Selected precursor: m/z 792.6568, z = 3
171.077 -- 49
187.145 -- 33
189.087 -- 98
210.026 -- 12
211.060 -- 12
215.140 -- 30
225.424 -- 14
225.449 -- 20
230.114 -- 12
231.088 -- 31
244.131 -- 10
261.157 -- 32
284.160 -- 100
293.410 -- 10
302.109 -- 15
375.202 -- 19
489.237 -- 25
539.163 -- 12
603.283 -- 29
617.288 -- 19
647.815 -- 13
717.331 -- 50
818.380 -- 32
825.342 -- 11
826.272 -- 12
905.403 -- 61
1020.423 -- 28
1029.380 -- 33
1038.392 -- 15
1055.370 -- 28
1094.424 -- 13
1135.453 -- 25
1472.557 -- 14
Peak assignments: 261.157 is y2 +NK, 375.202 is y3 +N, 489.237 is y4 +N, 603.283 is y5 +N, 717.331 is y6 +N, 818.380 is y7 +T, 905.403 is y8 +S, 1020.423 is y9 +D, 1135.453 is y10 +D, 1094.424 is y19++, 189.087 is b2 +ST, 244.131 is y2-NH3, 1029.380 is y18-NH3++, 171.077 is b2-H2O, 284.160 is b3-H2O, 187.145 is internal-TL-CO, 215.140 is internal-TL, 230.114 is internal-TQ
Proposed sequence: STLTQNDHDNDDDSTNNNNNK
Confidence: almost certain
PTMs: none
Formula: C89H138N32O45
Mass error: -0.3 ppm
Intensity explained: 74%
Cleavages seen: 10 of 20
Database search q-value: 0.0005
Source protein: Oxysterol-binding protein homolog 1 (SWH1, P35845)
Protein positions: 429-449
Order not shown by the fragments: S1-T2, L3-D11, N20-K21

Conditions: Species listed for the study: Chlamydomonas reinhardtii and Saccharomyces cerevisiae. Conditions of this sample: material: cell lysate; medium: full medium with 2% glucose; extract: GFP-Trap co-immunoprecipitation, on-bead tryptic digest. For digestion, trypsin was used. What were the spectra measured on? Q Exactive HF. The software merged each recognised isotope cluster into one peak at charge 1.